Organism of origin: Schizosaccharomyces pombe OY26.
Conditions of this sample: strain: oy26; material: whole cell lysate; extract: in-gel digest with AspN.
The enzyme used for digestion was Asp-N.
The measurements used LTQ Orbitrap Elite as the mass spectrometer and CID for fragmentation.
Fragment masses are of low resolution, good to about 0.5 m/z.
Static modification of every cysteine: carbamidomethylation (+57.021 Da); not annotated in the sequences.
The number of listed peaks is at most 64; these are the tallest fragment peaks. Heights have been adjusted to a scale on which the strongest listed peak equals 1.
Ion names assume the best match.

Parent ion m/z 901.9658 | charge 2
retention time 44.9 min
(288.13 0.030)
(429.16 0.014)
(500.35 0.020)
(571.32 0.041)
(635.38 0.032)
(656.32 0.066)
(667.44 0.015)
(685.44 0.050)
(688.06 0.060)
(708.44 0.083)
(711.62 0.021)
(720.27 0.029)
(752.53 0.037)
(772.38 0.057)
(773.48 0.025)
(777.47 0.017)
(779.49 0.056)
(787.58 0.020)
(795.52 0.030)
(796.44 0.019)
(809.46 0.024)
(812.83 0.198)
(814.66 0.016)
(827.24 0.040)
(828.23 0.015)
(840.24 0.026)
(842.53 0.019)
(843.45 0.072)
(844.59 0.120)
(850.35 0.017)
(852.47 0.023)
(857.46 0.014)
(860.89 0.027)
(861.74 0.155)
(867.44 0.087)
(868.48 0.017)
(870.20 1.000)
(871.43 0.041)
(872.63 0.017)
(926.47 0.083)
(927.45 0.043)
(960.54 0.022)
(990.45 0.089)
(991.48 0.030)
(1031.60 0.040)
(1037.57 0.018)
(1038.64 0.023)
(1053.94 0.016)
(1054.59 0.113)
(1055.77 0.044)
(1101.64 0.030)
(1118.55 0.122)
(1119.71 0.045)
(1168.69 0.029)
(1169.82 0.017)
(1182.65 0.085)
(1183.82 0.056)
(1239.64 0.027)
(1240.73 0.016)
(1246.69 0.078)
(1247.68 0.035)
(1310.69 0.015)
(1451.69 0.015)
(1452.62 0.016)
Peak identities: y2 288.13 | y5 635.38 | b6-H2O 667.44 | b6 685.44 | y11^2 688.06 | y12^2 752.53 | y6 772.38 | y6 M+1 773.48 | b7-H2O 795.52 | y7 843.45 | y14^2 844.59 | b8 960.54 | y8 990.45 | y8 M+1 991.48 | b9 1031.60 | y9 1118.55 | y9 M+1 1119.71 | b10 1168.69 | b10 M+1 1169.82 | b11 1239.64 | b11 M+1 1240.73 | y10 1246.69 | y10 M+1 1247.68
Top candidate: DAIEKKQFAHAM[+15.9949]ELR
Match confidence: 99%
PTMs: oxidation on M12
Elemental formula: C78H127N23O24S
Theoretical neutral mass: 1801.9145 Da
Intensity explained: 29%
From protein: ATP-dependent 6-phosphofructokinase (pfk1, O42938)
Residues: 540-554
Species: Schizosaccharomyces pombe
Precursor neutral mass: 1801.917 Da